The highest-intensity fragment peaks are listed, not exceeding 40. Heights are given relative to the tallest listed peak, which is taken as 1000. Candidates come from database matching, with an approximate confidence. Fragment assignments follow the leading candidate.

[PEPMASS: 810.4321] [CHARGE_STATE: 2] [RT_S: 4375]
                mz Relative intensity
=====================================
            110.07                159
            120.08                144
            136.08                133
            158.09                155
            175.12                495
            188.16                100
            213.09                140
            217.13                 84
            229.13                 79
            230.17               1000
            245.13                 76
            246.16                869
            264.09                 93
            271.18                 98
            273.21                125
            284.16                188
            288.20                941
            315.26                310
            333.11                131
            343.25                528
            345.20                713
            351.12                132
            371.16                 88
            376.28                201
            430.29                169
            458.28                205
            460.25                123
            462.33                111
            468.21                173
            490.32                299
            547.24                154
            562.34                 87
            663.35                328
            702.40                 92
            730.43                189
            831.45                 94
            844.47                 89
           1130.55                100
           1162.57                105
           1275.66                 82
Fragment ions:
imm F 120.08
y1-NH3 158.09
y1 175.12
y2-NH3 229.13
tag ion 230.17
y2 246.16
b1 345.20
a2 430.29
b2 458.28
y4 460.25
b4 702.40
b5 831.45
y10 1162.57
y11 1275.66
Best hit: (tmt)-DLPFETLDVDAR, probability 0.99
Formula: C69[13C]4H115N16[15N]O24; Calculated mass: 1618.8405 Da; Error: +5.6 ppm; Matched intensity: 46%; Backbone bonds with an ion: 7 of 11; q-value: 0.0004; Taxon: Mus musculus; Precursor neutral mass: 1618.850 Da; Residues whose order the peaks leave open: P3-F4, T6-D8, V9-D10

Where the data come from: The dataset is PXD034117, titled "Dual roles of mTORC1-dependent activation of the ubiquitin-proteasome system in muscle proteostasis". Sample: Mus musculus. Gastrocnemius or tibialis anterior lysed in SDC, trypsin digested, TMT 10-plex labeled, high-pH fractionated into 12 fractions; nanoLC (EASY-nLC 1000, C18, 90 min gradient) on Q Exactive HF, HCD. Experimental condition: material: skeletal muscle. Digestion: trypsin. What were the spectra measured on? Q Exactive HF.